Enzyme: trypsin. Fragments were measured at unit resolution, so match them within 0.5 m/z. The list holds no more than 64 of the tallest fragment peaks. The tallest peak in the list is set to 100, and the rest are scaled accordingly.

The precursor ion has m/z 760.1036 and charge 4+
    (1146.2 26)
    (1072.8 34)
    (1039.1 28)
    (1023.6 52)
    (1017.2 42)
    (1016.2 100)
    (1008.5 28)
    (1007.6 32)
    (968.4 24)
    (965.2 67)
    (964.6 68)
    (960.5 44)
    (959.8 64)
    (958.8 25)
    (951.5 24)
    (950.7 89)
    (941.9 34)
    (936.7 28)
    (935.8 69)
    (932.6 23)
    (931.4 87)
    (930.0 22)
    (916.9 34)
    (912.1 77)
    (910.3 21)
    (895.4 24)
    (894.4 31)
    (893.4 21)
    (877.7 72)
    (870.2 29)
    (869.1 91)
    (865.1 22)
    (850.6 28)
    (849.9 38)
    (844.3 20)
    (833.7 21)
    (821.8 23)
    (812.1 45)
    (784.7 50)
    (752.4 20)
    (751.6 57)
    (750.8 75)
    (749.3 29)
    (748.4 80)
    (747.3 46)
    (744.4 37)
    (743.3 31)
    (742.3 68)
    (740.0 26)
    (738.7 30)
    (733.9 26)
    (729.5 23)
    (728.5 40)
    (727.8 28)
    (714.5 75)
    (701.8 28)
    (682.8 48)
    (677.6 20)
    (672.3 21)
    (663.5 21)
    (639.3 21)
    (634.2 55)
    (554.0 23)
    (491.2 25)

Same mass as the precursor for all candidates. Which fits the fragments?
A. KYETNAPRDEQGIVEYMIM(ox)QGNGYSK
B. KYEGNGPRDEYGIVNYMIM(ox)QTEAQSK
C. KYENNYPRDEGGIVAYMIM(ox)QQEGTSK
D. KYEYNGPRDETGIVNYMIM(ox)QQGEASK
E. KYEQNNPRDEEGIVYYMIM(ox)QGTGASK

Candidate D: KYEYNGPRDETGIVNYMIM(ox)QQGEASK. Match counts for b and y ions: 5 for A, 9 for B, 7 for C, 19 for D and 7 for E.

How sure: 98%
Ions assigned: 491.2 y5 | 634.2 b16+++ | 747.3 y7 | 812.1 b14++ | 869.1 b15++ | 893.4 y16++ | 894.4 y8 | 950.7 b16++ | 1007.6 y9 | 1016.2 b17++ | 1072.8 b18++ | 1146.2 b19++